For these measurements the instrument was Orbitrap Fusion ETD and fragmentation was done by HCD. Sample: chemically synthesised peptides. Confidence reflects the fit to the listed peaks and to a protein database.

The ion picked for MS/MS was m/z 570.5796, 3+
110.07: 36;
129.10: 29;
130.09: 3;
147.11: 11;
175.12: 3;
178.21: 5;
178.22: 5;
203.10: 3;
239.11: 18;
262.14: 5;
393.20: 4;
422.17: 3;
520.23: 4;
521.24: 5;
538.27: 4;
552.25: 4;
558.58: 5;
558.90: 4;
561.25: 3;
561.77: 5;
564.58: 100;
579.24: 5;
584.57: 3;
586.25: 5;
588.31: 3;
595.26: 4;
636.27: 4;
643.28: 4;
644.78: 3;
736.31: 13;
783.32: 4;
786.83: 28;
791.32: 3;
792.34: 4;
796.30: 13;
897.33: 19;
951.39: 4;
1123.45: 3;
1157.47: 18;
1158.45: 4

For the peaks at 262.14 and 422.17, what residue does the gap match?
With a residue mass of 160.03, cysteine (C) with carbamidomethylation matches the gap of 160.03.

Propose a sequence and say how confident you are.
HTGEKPYTC[Carbamidomethyl]DVC[Carbamidomethyl]DK
Probability: 99%

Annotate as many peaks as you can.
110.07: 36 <Imm-H>;
129.10: 29 <y(1)-H2O>;
130.09: 3 <y(1)-NH3>;
147.11: 11 <y(1)>;
175.12: 3 <?>;
178.21: 5 <?>;
178.22: 5 <?>;
203.10: 3 <?>;
239.11: 18 <b(2)>;
262.14: 5 <y(2)>;
393.20: 4 <?>;
422.17: 3 <y(3)>;
520.23: 4 <?>;
521.24: 5 <y(4)>;
538.27: 4 <?>;
552.25: 4 <?>;
558.58: 5 <?>;
558.90: 4 <?>;
561.25: 3 <?>;
561.77: 5 <?>;
564.58: 100 <p-H2O+++>;
579.24: 5 <y(9)++>;
584.57: 3 <?>;
586.25: 5 <b(10)-H2O++>;
588.31: 3 <?>;
595.26: 4 <b(10)++>;
636.27: 4 <y(5)>;
643.28: 4 <y(10)++>;
644.78: 3 <b(11)++>;
736.31: 13 <y(12)++>;
783.32: 4 <?>;
786.83: 28 <y(13)++>;
791.32: 3 <?>;
792.34: 4 <?>;
796.30: 13 <y(6)>;
897.33: 19 <y(7)>;
951.39: 4 <?>;
1123.45: 3 <?>;
1157.47: 18 <y(9)>;
1158.45: 4 <?>

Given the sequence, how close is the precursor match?
m/z (calc) = 570.5801; error = -0.9 ppm.

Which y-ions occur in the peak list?
y1, y2, y3, y4, y5, y6, y7, y9, y10, y12 and y13.

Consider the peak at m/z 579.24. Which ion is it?
m/z 579.24 = y(9)++; the last 9 residues (PYTCDVCDK), charge 2+.

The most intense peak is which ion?
Peak at m/z 564.58, assigned p-H2O+++: the whole peptide after loss of water.